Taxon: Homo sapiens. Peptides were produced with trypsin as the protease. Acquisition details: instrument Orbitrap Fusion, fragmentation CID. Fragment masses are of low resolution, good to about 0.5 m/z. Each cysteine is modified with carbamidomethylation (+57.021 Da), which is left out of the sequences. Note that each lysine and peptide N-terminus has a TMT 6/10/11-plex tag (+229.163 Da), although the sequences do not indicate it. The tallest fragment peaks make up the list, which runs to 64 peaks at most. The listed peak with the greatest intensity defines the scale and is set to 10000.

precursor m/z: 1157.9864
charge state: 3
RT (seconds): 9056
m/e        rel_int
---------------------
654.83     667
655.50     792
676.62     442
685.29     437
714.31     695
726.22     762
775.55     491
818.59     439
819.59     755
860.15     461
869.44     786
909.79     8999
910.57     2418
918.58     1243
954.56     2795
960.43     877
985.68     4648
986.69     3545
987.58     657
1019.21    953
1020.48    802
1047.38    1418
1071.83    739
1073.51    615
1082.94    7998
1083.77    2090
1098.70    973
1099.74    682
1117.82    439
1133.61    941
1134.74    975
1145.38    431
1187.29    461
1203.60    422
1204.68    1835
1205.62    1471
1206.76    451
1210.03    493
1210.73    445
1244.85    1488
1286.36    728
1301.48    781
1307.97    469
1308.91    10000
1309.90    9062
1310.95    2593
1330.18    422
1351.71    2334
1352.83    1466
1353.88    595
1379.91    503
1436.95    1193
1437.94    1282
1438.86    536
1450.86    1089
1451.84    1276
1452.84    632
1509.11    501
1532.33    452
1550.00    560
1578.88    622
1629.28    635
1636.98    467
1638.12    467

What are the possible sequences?
EQYEQILAFVQGTVAEGAPIIPISAQLK
Confidence: confident, 99%

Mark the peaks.
775.55 -> y5 | 909.79 -> b14-18(2+) | 918.58 -> b14(2+) | 985.68 -> y7 | 986.69 -> y7 isotope | 1020.48 -> b6 | 1047.38 -> b17(2+) | 1082.94 -> b18(2+) | 1098.70 -> y8 | 1099.74 -> y8 isotope | 1133.61 -> b7 | 1134.74 -> y20(2+) | 1204.68 -> b8 | 1205.62 -> b8 isotope | 1308.91 -> y10 | 1309.90 -> y10 isotope | 1351.71 -> b9 | 1352.83 -> b9 isotope | 1379.91 -> y11 | 1436.95 -> y12 | 1437.94 -> y12 isotope | 1450.86 -> b10 | 1578.88 -> b11 | 1636.98 -> y14 | 1638.12 -> y14 isotope

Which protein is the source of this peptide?
Eukaryotic translation initiation factor 2 subunit 3B (EIF2S3B, Q2VIR3), residues 202 to 229; the same sequence is also encoded elsewhere (other genes: 1).

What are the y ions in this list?
y5, y7, y8, y10, y11, y12, y14 and y20.